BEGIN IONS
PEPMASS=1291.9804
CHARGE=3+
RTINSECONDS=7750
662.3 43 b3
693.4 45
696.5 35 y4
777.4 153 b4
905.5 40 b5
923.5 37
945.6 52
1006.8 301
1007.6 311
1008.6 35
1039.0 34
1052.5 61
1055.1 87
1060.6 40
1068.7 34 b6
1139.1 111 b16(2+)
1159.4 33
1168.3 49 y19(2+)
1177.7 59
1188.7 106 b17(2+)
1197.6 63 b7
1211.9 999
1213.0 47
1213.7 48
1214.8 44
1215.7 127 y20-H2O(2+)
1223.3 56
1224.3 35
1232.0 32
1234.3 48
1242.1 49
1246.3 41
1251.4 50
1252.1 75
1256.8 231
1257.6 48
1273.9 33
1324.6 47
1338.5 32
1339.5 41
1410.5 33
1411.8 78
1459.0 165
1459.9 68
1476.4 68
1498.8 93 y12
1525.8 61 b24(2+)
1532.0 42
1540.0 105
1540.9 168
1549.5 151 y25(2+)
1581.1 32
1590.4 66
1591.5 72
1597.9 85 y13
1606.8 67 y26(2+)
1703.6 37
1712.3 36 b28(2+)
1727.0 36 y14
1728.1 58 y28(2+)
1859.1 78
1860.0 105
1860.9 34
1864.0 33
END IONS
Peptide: [+304.2071]-DIEN[+0.9840]QYETQITQIEHEVSSSGQEVQSSAK[+304.2071] (90%); or [+304.2071]-DIENQ[+0.9840]YETQITQIEHEVSSSGQEVQSSAK[+304.2071] (5%)
Localization is not certain.
Modified residues: a TMTpro tag on the N-terminus, deamidation on N4 and a TMTpro tag on K29 | Elemental formula: C151[13C]14H263N39[15N]4O63 | Share of listed intensity explained: 24% | Backbone bonds with an ion: 13 of 28 | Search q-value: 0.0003 | Protein's organism: Homo sapiens | Measured neutral mass: 3872.919 Da

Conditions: Material from Homo sapiens was analysed. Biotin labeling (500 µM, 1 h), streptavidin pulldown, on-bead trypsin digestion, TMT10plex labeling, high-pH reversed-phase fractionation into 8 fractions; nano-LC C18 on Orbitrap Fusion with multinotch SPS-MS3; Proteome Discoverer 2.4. Experimental condition: strain: HEK293A; material: cells; extract: streptavidin pulldown of biotinylated proteins; multiplexed conditions: Galphaq(Q209L)-TurboID, Galphaq(wild type)-TurboID, TurboID-CaaX control. enzyme=trypsin. MS2 spectra: CID, acquired on Orbitrap Fusion. Fragment tolerance: 0.5 m/z.